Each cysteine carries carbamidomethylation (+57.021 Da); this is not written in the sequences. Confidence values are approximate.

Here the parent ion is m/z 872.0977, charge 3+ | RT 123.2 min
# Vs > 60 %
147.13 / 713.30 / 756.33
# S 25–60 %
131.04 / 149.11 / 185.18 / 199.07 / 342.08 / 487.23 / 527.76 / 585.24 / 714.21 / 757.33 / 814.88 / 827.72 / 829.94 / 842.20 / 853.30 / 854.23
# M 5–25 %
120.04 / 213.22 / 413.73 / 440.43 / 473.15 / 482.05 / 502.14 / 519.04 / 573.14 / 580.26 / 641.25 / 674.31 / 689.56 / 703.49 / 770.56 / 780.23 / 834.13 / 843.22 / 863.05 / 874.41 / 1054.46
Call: LLQQFTACLLDVASPDEPEPGASR 90%
Mods: only the fixed ones | Monoisotopic mass: 2613.2745 Da | Explained intensity: 31% | Bond coverage: 5 of 23 | From protein: Chromatin assembly factor 1 subunit A (Chaf1a, Q9QWF0) | Protein positions: 683-706 | Organism: Mus musculus
Assigned peaks: 487.23 [y5], 713.30 [y7], 842.20 [y8], 1054.46 [y10], 527.76 [y10++], 770.56 [y15++], 199.07 [a2], 120.04 [immonium F], 714.21 [y7 iso1], 843.22 [y8 iso1]

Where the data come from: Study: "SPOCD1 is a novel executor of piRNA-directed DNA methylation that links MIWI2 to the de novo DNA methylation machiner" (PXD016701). Species: Mus musculus. The sample: material: foetal testis; time: embryonic day 16.5; genotype: Spocd1 HA-tagged (Spocd1HA/+); treatment: benzonase; extract: anti-HA immunoprecipitation. Proteins were subjected to digestion with trypsin. Instrument: Orbitrap Fusion Lumos (fragmentation by HCD). Fragment tolerance: 0.5 m/z.